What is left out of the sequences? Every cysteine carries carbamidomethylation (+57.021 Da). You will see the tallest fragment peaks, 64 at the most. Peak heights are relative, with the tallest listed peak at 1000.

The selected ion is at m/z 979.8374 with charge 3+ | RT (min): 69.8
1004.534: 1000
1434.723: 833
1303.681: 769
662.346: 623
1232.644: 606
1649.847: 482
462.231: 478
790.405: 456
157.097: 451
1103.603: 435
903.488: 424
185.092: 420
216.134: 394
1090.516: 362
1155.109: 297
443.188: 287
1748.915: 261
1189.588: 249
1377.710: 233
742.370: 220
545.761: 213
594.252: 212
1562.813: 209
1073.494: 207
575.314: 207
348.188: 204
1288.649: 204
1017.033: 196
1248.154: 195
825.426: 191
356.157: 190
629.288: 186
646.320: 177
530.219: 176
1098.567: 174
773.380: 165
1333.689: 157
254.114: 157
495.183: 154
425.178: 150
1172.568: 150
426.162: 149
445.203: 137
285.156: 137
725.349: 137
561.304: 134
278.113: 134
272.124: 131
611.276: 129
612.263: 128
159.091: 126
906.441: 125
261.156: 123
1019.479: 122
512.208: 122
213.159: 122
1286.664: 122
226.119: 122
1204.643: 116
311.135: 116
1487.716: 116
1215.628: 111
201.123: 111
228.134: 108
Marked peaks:
a(2)+ 157.097
b(2)+ 185.092
internal VT 201.123
internal VL 213.159
internal SK 216.134
internal LN 228.134
b(3)-H2O+ 254.114
y(2)+ 261.156
b(3)+ 272.124
internal YN 278.113
internal NAV 285.156
b(4)-H2O+ 311.135
y(3)+ 348.188
internal PSGN 356.157
b(5)-H2O+ 425.178
b(5)-NH3+ 426.162
b(5)+ 443.188
y(4)-NH3+ 445.203
y(4)+ 462.231
b(6)-H2O+ 512.208
b(6)+ 530.219
y(5)+ 575.314
b(7)-H2O+ 611.276
b(7)-NH3+ 612.263
b(7)+ 629.288
y(6)+ 662.346
b(8)-NH3+ 725.349
b(8)+ 742.370
y(7)-NH3+ 773.380
y(7)+ 790.405
y(15)++ 825.426
y(8)+ 903.488
y(9)+ 1004.534
y(19)++ 1017.033
b(10)+ 1019.479
b(11)-NH3+ 1073.494
b(11)+ 1090.516
y(20)++ 1098.567
y(10)+ 1103.603
y(21)++ 1155.109
b(12)+ 1189.588
y(22)++ 1204.643
y(11)-NH3+ 1215.628
y(11)+ 1232.644
y(23)++ 1248.154
y(12)-NH3+ 1286.664
b(13)+ 1288.649
y(12)+ 1303.681
y(25)++ 1333.689
y(13)+ 1434.723
y(14)+ 1562.813
y(15)+ 1649.847
y(16)+ 1748.915
Likeliest peptide: SPSGNSVLYNAVVSKMAEVTLQSLNSNK, very high
Molecular formula: C125H209N35O44S; Theoretical neutral mass: 2936.4913 Da; Intensity explained: 89%; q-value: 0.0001; Source protein: Protein CLP1 homolog (cbc, Q7K284); Protein positions: 187-214; Protein's organism: Drosophila melanogaster; Precursor neutral mass: 2936.490 Da; Stretches of unproven order: S1-P2, G4-N5, N27-K28

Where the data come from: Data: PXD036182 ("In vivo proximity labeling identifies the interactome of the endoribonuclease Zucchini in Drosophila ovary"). Sampled organism(s): Drosophila melanogaster. Experimental condition: material: ovary; genotype: transgenic Zucchini-TurboID; treatment: bait: Zucchini-TurboID; extract: streptavidin-enriched biotinylated peptides. The proteins had been digested by trypsin. For these measurements the instrument was Orbitrap Eclipse and fragmentation was done by HCD.